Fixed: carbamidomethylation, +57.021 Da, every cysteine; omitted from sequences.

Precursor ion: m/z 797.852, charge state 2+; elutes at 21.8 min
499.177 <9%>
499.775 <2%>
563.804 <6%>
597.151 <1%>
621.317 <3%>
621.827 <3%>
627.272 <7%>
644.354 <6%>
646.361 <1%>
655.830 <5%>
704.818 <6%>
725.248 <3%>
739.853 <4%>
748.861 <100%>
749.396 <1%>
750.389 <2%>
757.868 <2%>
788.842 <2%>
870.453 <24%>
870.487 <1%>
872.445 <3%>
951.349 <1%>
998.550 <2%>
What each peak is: {"precursor-H3PO4++": 748.86, "y8": 870.45, "b6-H3PO4": 499.18, "b7-H3PO4": 627.27, "y6": 644.35, "y11++": 563.80, "y13++": 704.82, "y13-H3PO4++": 655.83, "y12++": 621.32, "b7": 725.25, "precursor-H2O++": 788.84, "y9": 998.55, "y9++": 499.78, "b9": 951.35, "b6": 597.15}
Candidates:
  ADS(+79.97)DGAKPEPVAMAR | 0.90
Chemical formula: C62H104N19O26PS
Theoretical neutral mass: 1593.6858 Da
Bonds covered: 6 of 14
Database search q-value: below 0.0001
Protein match: Hepatoma-derived growth factor-related protein 2 (HDGFL2, Q7Z4V5)
Precursor neutral mass: 1593.689 Da
Residues the ladder does not order: A1-D2, G5-A6, P8-E9, P10-R15

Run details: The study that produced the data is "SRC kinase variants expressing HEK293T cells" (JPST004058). Species: Homo sapiens. Sample details: strain: HEK293T; material: cell lysate; extract: TiO2 phosphopeptide enrichment. The proteins had been digested by trypsin.